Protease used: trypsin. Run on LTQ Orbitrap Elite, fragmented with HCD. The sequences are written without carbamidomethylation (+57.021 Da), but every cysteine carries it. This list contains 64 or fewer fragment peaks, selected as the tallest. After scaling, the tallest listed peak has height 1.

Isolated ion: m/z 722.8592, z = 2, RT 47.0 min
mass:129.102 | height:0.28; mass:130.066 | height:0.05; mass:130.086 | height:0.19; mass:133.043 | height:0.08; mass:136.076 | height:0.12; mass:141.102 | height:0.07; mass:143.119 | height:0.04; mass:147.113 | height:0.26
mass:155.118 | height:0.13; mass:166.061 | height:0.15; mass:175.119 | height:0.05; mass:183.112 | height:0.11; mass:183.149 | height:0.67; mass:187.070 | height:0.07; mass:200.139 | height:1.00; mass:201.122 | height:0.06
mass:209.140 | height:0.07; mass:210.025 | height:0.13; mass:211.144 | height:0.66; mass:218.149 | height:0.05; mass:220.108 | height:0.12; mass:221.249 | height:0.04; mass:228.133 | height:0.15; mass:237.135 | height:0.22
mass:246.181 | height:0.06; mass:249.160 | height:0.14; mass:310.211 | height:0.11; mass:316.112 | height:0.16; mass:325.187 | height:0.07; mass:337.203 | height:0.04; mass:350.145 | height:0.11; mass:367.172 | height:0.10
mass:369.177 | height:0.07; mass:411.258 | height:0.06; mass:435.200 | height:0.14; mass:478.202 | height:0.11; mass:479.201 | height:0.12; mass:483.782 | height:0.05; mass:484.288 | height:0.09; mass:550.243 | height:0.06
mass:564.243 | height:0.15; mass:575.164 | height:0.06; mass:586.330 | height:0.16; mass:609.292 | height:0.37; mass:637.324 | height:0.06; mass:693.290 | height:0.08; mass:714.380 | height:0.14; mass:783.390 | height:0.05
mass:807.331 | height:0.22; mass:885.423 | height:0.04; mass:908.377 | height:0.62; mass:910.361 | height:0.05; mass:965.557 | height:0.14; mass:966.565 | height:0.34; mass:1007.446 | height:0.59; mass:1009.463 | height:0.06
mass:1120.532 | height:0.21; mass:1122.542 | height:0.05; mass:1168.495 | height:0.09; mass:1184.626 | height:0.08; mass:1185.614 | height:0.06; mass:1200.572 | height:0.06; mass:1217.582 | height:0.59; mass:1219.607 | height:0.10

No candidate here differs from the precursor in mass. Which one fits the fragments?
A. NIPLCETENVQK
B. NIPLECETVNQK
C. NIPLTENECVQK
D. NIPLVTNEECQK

Answer: D

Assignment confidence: 99%
Fragment annotation: 147.113 is y1 | 435.200 is y3 | 564.243 is y4 | 693.290 is y5 | 807.331 is y6 | 908.377 is y7 | 1007.446 is y8 | 1120.532 is y9 | 1217.582 is y10 | 609.292 is y10^2 | 228.133 is b2 | 325.187 is b3 | 129.102 is y1-H2O | 130.086 is y1-NH3 | 200.139 is a2 | 183.112 is internal-VT-H2O | 183.149 is internal-IP-CO | 201.122 is internal-VT | 211.144 is internal-IP | 310.211 is internal-PLV | 411.258 is internal-PLVT | 133.043 is C(cam) immonium